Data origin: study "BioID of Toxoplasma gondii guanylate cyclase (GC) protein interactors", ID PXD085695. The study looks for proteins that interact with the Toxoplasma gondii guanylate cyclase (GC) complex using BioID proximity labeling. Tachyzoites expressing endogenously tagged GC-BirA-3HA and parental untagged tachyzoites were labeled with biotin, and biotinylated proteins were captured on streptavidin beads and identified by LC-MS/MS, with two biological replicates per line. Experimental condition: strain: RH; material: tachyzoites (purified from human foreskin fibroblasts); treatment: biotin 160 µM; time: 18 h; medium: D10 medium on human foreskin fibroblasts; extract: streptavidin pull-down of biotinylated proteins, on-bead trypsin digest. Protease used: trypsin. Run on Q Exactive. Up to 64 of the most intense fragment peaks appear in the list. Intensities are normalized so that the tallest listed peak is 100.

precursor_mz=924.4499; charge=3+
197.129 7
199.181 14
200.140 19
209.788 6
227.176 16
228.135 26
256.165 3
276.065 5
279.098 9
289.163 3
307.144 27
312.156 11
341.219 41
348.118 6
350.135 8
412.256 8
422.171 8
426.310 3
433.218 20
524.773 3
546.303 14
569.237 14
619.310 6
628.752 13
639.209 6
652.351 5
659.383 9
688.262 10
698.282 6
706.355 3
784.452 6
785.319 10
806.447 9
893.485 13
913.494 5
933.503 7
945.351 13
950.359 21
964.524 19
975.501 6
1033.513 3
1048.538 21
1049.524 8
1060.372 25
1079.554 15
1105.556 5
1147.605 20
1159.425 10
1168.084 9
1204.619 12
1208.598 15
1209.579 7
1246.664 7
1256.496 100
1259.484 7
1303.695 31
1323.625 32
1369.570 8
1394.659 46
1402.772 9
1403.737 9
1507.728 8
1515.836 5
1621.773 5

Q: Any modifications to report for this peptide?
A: Yes, modified as follows: carbamidomethylation on C19 and carbamidomethylation on C24.

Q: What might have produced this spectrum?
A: GVAYDLSKVDVVGVIPVDC[Carbamidomethyl]SEFDC[Carbamidomethyl]K - almost certain

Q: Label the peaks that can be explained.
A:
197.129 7 internal PV
199.181 14 ?
200.140 19 a3
209.788 6 ?
227.176 16 ?
228.135 26 b3
256.165 3 internal VVG
276.065 5 internal DC[Carbamidomethyl]
279.098 9 internal YD
289.163 3 ?
307.144 27 y2
312.156 11 internal PVD
341.219 41 ?
348.118 6 ?
350.135 8 internal AYD
412.256 8 ?
422.171 8 y3
426.310 3 ?
433.218 20 ?
524.773 3 b10++
546.303 14 ?
569.237 14 y4
619.310 6 b6
628.752 13 y10++
639.209 6 ?
652.351 5 b13++
659.383 9 ?
688.262 10 internal PVDC[Carbamidomethyl]SE
698.282 6 y5
706.355 3 ?
784.452 6 ?
785.319 10 y6
806.447 9 ?
893.485 13 ?
913.494 5 ?
933.503 7 b9
945.351 13 y7
950.359 21 ?
964.524 19 ?
975.501 6 ?
1033.513 3 y18++
1048.538 21 b10
1049.524 8 ?
1060.372 25 y8
1079.554 15 ?
1105.556 5 ?
1147.605 20 b11
1159.425 10 y9
1168.084 9 ?
1204.619 12 ?
1208.598 15 ?
1209.579 7 ?
1246.664 7 b12
1256.496 100 y10
1259.484 7 ?
1303.695 31 b13
1323.625 32 ?
1369.570 8 y11
1394.659 46 ?
1402.772 9 b14
1403.737 9 ?
1507.728 8 ?
1515.836 5 b15
1621.773 5 ?

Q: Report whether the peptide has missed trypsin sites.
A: Yes, 1: after K8.